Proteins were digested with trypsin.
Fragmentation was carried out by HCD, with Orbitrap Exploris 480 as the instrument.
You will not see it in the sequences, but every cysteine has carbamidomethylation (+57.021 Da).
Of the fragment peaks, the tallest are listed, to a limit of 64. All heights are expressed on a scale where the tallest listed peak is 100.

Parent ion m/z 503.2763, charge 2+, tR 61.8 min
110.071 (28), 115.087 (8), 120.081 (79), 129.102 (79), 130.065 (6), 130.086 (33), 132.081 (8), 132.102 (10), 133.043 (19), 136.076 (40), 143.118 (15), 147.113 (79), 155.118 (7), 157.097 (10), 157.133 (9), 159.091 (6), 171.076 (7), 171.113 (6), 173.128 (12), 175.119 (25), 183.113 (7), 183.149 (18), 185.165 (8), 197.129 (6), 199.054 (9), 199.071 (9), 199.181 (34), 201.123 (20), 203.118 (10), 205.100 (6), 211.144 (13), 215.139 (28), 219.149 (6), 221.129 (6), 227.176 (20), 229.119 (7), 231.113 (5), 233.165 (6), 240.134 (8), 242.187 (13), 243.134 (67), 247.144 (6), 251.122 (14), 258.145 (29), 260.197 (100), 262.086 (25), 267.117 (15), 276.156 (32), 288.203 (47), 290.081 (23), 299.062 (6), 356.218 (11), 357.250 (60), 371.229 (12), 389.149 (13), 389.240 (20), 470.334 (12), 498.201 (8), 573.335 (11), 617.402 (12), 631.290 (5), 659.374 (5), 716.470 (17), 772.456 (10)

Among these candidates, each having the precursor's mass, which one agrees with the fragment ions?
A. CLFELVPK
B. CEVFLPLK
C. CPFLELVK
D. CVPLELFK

Option B: CEVFLPLK. Matching the b and y ions to the spectrum gives 1 for A, 8 for B, 1 for C and 1 for D.

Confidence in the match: 0.99
Fragment matches: immonium F = 120.081, y1-18 = 129.102, y1-17 = 130.086, a1 = 133.043, y1 = 147.113, y2-18 = 242.187, y2 = 260.197, a2 = 262.086, b2 = 290.081, y3 = 357.250, b3 = 389.149, y4 = 470.334, y5 = 617.402, b5-18 = 631.290, y6 = 716.470